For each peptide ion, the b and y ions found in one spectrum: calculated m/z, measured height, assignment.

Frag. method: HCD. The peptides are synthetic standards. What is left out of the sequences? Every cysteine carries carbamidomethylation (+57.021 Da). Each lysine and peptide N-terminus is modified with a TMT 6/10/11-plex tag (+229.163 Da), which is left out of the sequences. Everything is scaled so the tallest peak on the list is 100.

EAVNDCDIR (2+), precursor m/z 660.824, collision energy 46
175.119 ... 52 = y(1); 288.203 ... 100 = y(2); 359.213 ... 32 = b(1); 403.230 ... 1 = y(3); 430.250 ... 36 = b(2);
529.318 ... 17 = b(3); 563.261 ... 10 = y(4); 643.361 ... 8 = b(4); 678.288 ... 1 = y(5); 758.388 ... 12 = b(5);
792.331 ... 2 = y(6); 891.399 ... 1 = y(7); 918.419 ... 1 = b(6); 962.436 ... 3 = y(8); 1033.446 ... 4 = b(7)

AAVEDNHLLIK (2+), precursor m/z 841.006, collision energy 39
301.207 ... 28 = b(1); 372.244 ... 45 = b(2); 376.276 ... 100 = y(1); 471.313 ... 23 = b(3); 483.746 ... 26 = b(7)++;
489.360 ... 35 = y(2); 540.288 ... 10 = b(8)++; 541.332 ... 5 = y(7)++; 596.830 ... 5 = b(9)++; 600.355 ... 17 = b(4);
602.444 ... 40 = y(3); 715.382 ... 47 = b(5); 715.528 ... 18 = y(4); 829.425 ... 37 = b(6); 852.587 ... 10 = y(5);
966.484 ... 31 = b(7); 1079.568 ... 18 = b(8); 1081.657 ... 5 = y(7); 1192.652 ... 14 = b(9); 1210.699 ... 5 = y(8);
1305.736 ... 9 = b(10); 1380.805 ... 3 = y(10)

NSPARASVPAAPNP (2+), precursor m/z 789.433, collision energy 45
116.071 ... 4 = y(1); 327.166 ... 3 = y(3); 344.213 ... 91 = b(1); 398.203 ... 23 = y(4); 431.245 ... 100 = b(2);
457.256 ... 43 = b(7)++; 469.241 ... 3 = y(5); 506.790 ... 21 = b(8)++; 528.298 ... 4 = b(3); 555.317 ... 45 = b(9)++;
566.293 ... 11 = y(6); 590.835 ... 23 = b(10)++; 599.335 ... 32 = b(4); 755.436 ... 14 = b(5); 826.473 ... 7 = b(6);
913.505 ... 22 = b(7); 979.532 ... 6 = y(10); 1012.574 ... 13 = b(8); 1109.626 ... 7 = b(9); 1147.622 ... 6 = y(12);
1180.664 ... 13 = b(10); 1234.654 ... 5 = y(13)

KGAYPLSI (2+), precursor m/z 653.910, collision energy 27
132.102 ... 1 = y(1); 219.134 ... 9 = y(2); 429.271 ... 30 = y(4); 439.779 ... 53 = b(4)++; 488.305 ... 13 = b(5)++;
544.847 ... 100 = b(6)++; 587.428 ... 5 = b(1); 588.363 ... 81 = b(7)++; 592.334 ... 4 = y(5); 715.487 ... 7 = b(3);
878.550 ... 25 = b(4); 1088.687 ... 3 = b(6)

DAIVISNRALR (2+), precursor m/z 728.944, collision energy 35
175.119 ... 67 = y(1); 288.203 ... 6 = y(2); 345.197 ... 59 = b(1); 359.240 ... 10 = y(3); 415.254 ... 3 = y(7)++;
416.234 ... 36 = b(2); 521.330 ... 5 = y(9)++; 529.318 ... 41 = b(3); 549.827 ... 14 = b(8)++; 556.849 ... 100 = y(10)++;
585.346 ... 10 = b(9)++; 628.387 ... 40 = b(4); 629.384 ... 10 = y(5); 641.888 ... 20 = b(10)++; 716.416 ... 8 = y(6);
741.471 ... 20 = b(5); 828.503 ... 5 = b(6); 829.500 ... 9 = y(7); 928.569 ... 13 = y(8); 942.546 ... 4 = b(7);
1112.690 ... 9 = y(10); 1282.768 ... 12 = b(10)

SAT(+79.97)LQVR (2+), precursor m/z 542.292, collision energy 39
175.119 ... 100 = y(1); 274.187 ... 21 = y(2); 317.202 ... 19 = b(1); 388.239 ... 17 = b(2); 402.246 ... 11 = y(3);
515.330 ... 41 = y(4)

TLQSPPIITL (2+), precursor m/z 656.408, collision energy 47
132.102 ... 11 = y(1); 233.150 ... 23 = y(2); 331.218 ... 32 = b(1); 444.302 ... 51 = b(2); 556.370 ... 2 = y(5);
572.361 ... 71 = b(3); 659.393 ... 100 = b(4); 756.445 ... 5 = b(5); 853.498 ... 3 = b(6); 966.582 ... 3 = b(7)

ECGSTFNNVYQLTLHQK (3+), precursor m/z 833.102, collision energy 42
321.200 ... 16 = y(3)++; 359.213 ... 21 = b(1); 376.276 ... 100 = y(1); 504.334 ... 59 = y(2); 519.243 ... 13 = b(2);
576.265 ... 20 = b(3); 641.393 ... 46 = y(3); 663.297 ... 25 = b(4); 754.477 ... 12 = y(4); 764.345 ... 45 = b(5);
855.525 ... 8 = y(5); 911.413 ... 25 = b(6); 968.609 ... 4 = y(6); 1025.456 ... 25 = b(7); 1139.499 ... 31 = b(8);
1238.567 ... 16 = b(9)

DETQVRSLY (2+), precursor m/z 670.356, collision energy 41
182.081 ... 11 = y(1); 295.165 ... 5 = y(2); 345.197 ... 36 = b(1); 474.240 ... 45 = b(2); 479.761 ... 19 = b(6)++;
523.277 ... 5 = b(7)++; 538.298 ... 10 = y(4); 575.287 ... 54 = b(3); 579.819 ... 4 = b(8)++; 637.367 ... 8 = y(5);
703.346 ... 100 = b(4); 765.425 ... 6 = y(6); 802.414 ... 29 = b(5); 866.473 ... 23 = y(7); 995.516 ... 41 = y(8)

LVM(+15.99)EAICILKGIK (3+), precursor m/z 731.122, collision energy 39
343.254 ... 100 = b(1); 376.276 ... 81 = y(1); 442.323 ... 62 = b(2); 452.323 ... 27 = y(4)++; 489.360 ... 14 = y(2);
508.865 ... 29 = y(5)++; 546.381 ... 94 = y(3); 565.407 ... 16 = y(6)++; 589.358 ... 5 = b(3); 645.423 ... 35 = y(7)++;
701.965 ... 19 = y(8)++; 718.401 ... 14 = b(4); 737.483 ... 37 = y(9)++; 789.438 ... 15 = b(5); 802.005 ... 20 = y(10)++;
823.493 ... 11 = b(10)++; 852.004 ... 7 = b(11)++; 875.522 ... 7 = y(11)++; 902.522 ... 9 = b(6); 903.639 ... 25 = y(4);
908.546 ... 7 = b(12)++; 925.056 ... 5 = y(12)++; 1016.723 ... 18 = y(5); 1062.552 ... 5 = b(7); 1129.807 ... 8 = y(6);
1289.838 ... 11 = y(7)

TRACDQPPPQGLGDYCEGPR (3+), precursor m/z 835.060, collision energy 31
175.119 ... 4 = y(1); 329.193 ... 17 = y(3); 417.210 ... 100 = b(5)++; 481.240 ... 64 = b(6)++; 529.766 ... 94 = b(7)++;
578.293 ... 39 = b(8)++; 618.266 ... 3 = y(5); 626.819 ... 6 = b(9)++; 674.801 ... 11 = y(12)++; 690.848 ... 22 = b(10)++;
719.359 ... 17 = b(11)++; 723.328 ... 37 = y(13)++; 771.854 ... 52 = y(14)++; 775.901 ... 12 = b(12)++; 781.330 ... 29 = y(6);
804.412 ... 5 = b(13)++; 833.414 ... 29 = b(5); 861.925 ... 25 = b(14)++; 896.357 ... 3 = y(7); 953.378 ... 21 = y(8);
961.472 ... 55 = b(6); 1058.525 ... 6 = b(7); 1066.462 ... 7 = y(9); 1087.993 ... 10 = b(17)++; 1123.484 ... 26 = y(10);
1251.542 ... 9 = y(11); 1348.595 ... 38 = y(12); 1380.689 ... 3 = b(10); 1445.648 ... 31 = y(13); 1542.701 ... 10 = y(14);
1670.759 ... 7 = y(15)